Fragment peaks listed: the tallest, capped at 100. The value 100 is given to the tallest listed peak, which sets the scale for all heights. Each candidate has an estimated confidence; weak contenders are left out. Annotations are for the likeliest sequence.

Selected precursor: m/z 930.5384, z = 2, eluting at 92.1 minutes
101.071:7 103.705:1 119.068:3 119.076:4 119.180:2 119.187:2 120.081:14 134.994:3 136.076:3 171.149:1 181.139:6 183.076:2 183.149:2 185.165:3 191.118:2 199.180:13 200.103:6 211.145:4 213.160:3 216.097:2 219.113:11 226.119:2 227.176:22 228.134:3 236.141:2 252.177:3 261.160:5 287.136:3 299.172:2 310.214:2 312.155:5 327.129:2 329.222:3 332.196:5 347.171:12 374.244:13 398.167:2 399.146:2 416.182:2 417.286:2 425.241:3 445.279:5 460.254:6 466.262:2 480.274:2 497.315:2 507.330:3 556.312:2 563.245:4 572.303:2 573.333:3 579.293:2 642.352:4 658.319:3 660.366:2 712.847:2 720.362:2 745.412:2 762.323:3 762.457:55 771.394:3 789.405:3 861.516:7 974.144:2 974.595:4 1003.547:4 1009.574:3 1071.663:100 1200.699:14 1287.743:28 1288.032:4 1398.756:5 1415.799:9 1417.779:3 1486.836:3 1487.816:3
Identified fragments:
1071.663	y11
762.457	y8
1287.743	y13
227.176	b2
120.081	immonium F
1200.699	y12
374.244	b3
199.180	a2
347.171	int FAQ
219.113	int FA
1415.799	y14
101.071	immonium Q
861.516	y9
460.254	int LFAQ
200.103	int AQ
181.139	y1
445.279	b4
332.196	int LFA
261.160	int LF
1398.756	y14-NH3
642.352	b6-H2O
211.145	int PL
974.595	y10
252.177	y2
573.333	b5
287.136	int AQS
213.160	int LV
789.405	b7
507.330	y5
1486.836	y15
185.165	int LV-CO
771.394	b7-H2O
183.149	int PL-CO
310.214	int PLV
417.286	a4
660.366	b6
556.312	b5-NH3
191.118	int FA-CO
216.097	int QS
Likeliest peptide: ILFAQSEPLVPSAAALAR(+6)
Assignment confidence: very strong, 99%
Modified residues: a heavy SILAC label on R18
Elemental formula: C79[13C]6H140N22O24
Calculated monoisotopic mass: 1859.0612 Da
Error: +0.6 ppm
Cleavages seen: 12 of 17
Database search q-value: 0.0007
Source protein: Protein FAM83H (FAM83H, Q6ZRV2)
Residues: 276-293
Species: Homo sapiens
Observed mass: 1859.062 Da
Order not shown by the fragments: P11-A13, A14-L16

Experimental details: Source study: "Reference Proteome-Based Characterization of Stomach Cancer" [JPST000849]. The biological material was derived from Homo sapiens. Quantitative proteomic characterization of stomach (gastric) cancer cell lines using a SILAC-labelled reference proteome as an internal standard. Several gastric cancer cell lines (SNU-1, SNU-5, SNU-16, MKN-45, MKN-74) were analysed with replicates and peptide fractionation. Sample conditions: strain: SNU-1; material: cells; health: stomach cancer; fraction: fraction 7. Peptides were generated by digestion with trypsin. Instrument = Q Exactive; fragmentation = HCD.